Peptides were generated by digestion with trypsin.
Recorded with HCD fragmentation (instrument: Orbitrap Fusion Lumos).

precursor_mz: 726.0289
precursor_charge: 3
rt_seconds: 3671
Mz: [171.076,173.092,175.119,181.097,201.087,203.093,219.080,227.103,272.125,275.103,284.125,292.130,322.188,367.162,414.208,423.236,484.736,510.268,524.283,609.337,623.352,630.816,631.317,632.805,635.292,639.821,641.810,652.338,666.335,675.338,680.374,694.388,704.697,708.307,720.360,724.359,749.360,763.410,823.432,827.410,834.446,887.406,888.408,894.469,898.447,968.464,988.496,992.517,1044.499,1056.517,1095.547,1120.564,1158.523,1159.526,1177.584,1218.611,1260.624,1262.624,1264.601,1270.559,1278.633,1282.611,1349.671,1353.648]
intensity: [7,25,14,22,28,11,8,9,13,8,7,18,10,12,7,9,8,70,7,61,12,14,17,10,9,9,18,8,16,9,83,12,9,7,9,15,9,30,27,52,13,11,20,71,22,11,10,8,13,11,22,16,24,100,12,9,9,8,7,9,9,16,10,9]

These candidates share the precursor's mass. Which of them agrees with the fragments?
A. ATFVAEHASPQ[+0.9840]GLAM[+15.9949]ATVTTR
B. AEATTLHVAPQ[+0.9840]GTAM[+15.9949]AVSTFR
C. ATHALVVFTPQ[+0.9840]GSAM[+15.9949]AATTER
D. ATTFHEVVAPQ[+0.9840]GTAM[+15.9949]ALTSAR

Choose B, AEATTLHVAPQ[+0.9840]GTAM[+15.9949]AVSTFR.

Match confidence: firm, 98%
Interpreted peaks:
173.092 → a2
175.119 → y1
201.087 → b2
219.080 → internal-AM[+15.9949]
227.103 → internal-PQ[+0.9840]
272.125 → b3
284.125 → internal-PQ[+0.9840]G
322.188 → y2
414.208 → y7^2+
423.236 → y3
510.268 → y4
609.337 → y5
630.816 → b13-H2O^2+
631.317 → b13-H2O^2+ isotope
632.805 → y12-H2O^2+
639.821 → b13^2+
641.810 → y12^2+
666.335 → b14-H2O^2+
675.338 → b14^2+
680.374 → y6
704.697 → prec-CH4SO^3+
720.360 → prec-NH3^3+
724.359 → b7
763.410 → y7-CH4SO
823.432 → b8
827.410 → y7
834.446 → y8-CH4SO
894.469 → b9
898.447 → y8
988.496 → y19^2+
992.517 → y10-CH4SO
1044.499 → y20-NH3^2+
1056.517 → y10
1120.564 → b11
1177.584 → b12
1218.611 → y12-CH4SO
1260.624 → b13-H2O
1264.601 → y12-H2O
1278.633 → b13
1282.611 → y12
1349.671 → b14
1353.648 → y13